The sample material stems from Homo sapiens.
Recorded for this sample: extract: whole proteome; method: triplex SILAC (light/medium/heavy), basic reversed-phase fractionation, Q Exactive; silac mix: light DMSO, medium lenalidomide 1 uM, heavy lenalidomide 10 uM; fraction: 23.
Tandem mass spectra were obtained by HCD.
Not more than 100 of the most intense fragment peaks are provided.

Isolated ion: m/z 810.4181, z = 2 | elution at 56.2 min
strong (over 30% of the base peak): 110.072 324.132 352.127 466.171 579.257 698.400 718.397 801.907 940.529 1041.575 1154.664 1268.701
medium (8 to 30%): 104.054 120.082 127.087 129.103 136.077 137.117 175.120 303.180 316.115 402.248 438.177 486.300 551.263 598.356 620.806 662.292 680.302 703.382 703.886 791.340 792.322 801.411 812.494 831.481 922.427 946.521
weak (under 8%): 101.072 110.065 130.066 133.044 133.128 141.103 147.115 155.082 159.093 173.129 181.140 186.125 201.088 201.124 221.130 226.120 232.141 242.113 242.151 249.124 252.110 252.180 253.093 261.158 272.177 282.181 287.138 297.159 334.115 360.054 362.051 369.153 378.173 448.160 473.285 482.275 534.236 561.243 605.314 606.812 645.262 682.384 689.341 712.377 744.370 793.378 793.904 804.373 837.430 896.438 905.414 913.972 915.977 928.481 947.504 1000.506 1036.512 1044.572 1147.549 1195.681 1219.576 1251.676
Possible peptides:
1. [+42.0106]-GDHNITELPQAVAGR | 99%
Mods: acetylation on the N-terminus; Formula: C68H110N22O24; Monoisotopic mass: 1618.8063 Da; Precursor error: +9.4 ppm; Backbone bonds with an ion: 11 of 14; From protein: Suppressor of SWI4 1 homolog (PPAN, Q9NQ55); Taxon: Homo sapiens; Order not shown by the fragments: G1-D2, E7-L8, P9-Q10
Peak identities: 101.072 [immonium Q]; 110.072 [immonium H]; 175.120 [y1]; 226.120 [internal-PQ]; 232.141 [y2]; 242.151 [internal-AVA]; 252.110 [internal-HN]; 253.093 [internal-DH]; 297.159 [internal-PQA]; 303.180 [y3]; 324.132 [a3]; 334.115 [b3-H2O]; 352.127 [b3]; 402.248 [y4]; 438.177 [a4]; 448.160 [b4-H2O]; 466.171 [b4]; 473.285 [y5]; 551.263 [a5]; 561.243 [b5-H2O]; 579.257 [b5]; 662.292 [b6-H2O]; 680.302 [b6]; 698.400 [y7]; 703.382 [y13(2+)]; 703.886 [y13(2+) 13C]; 791.340 [b7-H2O]; 792.322 [b7-NH3]; 801.411 [precursor-H2O(2+)]; 801.907 [precursor-NH3(2+)]; 905.414 [b8-NH3]; 922.427 [b8]; 940.529 [y9]; 1041.575 [y10]; 1147.549 [b10]; 1154.664 [y11]; 1251.676 [y12-NH3]; 1268.701 [y12]